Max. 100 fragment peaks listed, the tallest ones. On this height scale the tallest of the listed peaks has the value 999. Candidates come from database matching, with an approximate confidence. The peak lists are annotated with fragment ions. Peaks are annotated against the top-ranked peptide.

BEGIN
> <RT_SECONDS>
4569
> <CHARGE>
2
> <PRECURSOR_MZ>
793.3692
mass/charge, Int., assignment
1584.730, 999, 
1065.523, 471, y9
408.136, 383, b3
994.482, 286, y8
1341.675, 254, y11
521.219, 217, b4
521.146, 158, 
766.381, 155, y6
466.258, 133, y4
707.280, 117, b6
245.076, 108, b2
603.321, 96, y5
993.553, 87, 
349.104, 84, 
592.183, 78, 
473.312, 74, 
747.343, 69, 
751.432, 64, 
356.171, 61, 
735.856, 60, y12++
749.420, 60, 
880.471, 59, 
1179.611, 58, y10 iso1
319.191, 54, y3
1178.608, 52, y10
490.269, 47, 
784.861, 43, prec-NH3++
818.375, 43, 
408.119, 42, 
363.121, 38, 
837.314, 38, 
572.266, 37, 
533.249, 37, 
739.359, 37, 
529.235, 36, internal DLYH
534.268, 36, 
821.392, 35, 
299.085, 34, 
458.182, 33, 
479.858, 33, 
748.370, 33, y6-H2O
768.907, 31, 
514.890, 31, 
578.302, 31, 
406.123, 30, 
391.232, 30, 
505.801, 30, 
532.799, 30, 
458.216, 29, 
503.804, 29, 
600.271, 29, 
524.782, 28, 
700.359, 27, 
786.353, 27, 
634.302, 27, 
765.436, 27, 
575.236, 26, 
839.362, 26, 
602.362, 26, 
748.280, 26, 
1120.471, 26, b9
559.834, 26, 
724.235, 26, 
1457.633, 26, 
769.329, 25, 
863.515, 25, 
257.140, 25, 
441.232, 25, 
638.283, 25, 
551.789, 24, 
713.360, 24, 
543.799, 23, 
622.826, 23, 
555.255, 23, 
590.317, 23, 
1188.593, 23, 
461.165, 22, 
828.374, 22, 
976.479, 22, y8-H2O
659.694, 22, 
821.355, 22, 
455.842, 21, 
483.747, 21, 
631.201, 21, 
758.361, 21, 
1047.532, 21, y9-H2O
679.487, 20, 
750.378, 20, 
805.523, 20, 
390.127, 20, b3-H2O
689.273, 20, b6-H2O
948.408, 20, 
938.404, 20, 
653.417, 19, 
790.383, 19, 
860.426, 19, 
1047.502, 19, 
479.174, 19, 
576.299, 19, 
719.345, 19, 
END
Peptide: DEYLADLYHFATK
Conf.: highly likely, 90%
Alternative assignments: none
Mass error: -14.0 ppm | Intensity explained: 43% | Cleavages seen: 10 of 12 | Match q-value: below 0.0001 | Protein's organism: Bos taurus | Residues whose order the peaks leave open: A11-K13

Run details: Species of origin: Bos taurus. Sample details: material: pool of 4 embryos; time: 4-6 cell stage. Digestion was done with trypsin. Note that the instrument was timsTOF.